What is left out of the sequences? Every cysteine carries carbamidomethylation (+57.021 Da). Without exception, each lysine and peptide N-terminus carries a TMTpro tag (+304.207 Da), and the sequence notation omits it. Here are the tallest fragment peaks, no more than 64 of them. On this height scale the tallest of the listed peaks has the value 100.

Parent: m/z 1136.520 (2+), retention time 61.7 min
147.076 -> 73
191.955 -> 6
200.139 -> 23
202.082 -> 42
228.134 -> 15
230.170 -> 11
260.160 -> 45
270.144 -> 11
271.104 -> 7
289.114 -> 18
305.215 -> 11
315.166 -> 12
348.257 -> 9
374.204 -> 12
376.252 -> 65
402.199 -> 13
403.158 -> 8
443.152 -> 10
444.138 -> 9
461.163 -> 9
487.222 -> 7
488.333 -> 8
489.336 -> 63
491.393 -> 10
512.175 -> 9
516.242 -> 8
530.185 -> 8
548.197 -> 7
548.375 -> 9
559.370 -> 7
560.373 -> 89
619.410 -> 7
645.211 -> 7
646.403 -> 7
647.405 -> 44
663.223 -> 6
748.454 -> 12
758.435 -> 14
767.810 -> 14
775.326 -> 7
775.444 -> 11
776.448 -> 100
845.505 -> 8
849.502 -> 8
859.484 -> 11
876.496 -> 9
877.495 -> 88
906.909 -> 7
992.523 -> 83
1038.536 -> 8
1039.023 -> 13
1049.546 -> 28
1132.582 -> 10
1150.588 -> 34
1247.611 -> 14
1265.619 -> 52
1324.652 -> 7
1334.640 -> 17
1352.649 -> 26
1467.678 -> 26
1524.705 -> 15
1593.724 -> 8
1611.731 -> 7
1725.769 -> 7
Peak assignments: 147.08 [y1+ +Q]; 260.16 [y2+ +I]; 374.20 [y3+ +N]; 376.25 [b1+ +A]; 489.34 [b2+ +L]; 560.37 [b3+ +A]; 647.41 [b4+ +S]; 776.45 [b5+ +E]; 877.50 [b6+ +T]; 992.52 [b7+ +N[Deamidated]]; 1049.55 [b8+ +G]; 1150.59 [b9+ +T]; 1265.62 [b10+ +D]; 1352.65 [b11+ +S]; 758.44 [b5-H2O+]; 859.48 [b6-H2O+]; 1132.58 [b9-H2O+]; 1247.61 [b10-H2O+]; 1334.64 [b11-H2O+]; 1593.72 [b14-NH3+]; 348.26 [a1+]; 619.41 [a4+]; 748.45 [a5+]; 849.50 [a6+]; 1324.65 [a11+]; 200.14 [internal NI-CO]; 202.08 [internal SN]; 228.13 [internal NI]; 271.10 [internal SNS-H2O]; 289.11 [internal SNS]; 315.17 [internal SNI]; 402.20 [internal SSNI]; 403.16 [internal NSSN]; 305.22 [whole tag]
Rank 1: ALASETN[Deamidated]GTDSNGSNSSNIQ (99%)
Formula: C83[13C]7H147N25[15N]2O41
Calculated monoisotopic mass: 2271.0423 Da
Explained intensity: 79%
Bonds covered: 14 of 19
Protein: Protein phosphatase 3 catalytic subunit alpha (Ppp3ca, P63328)
Species: Mus musculus

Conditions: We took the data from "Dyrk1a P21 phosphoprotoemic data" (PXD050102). Species of origin: Mus musculus. The study characterises knock-in mice carrying a human autism-linked Dyrk1a frameshift mutation (I48K) and tests whether early chronic lithium treatment rescues their phenotypes. Whole-brain phospho-proteomes were compared between wild-type and mutant mice, vehicle- or lithium-treated, at postnatal day 21. Only two fraction runs are deposited, so each run likely holds several conditions. The digestion used trypsin. Instrument used: Orbitrap Fusion. Fragmentation used: HCD.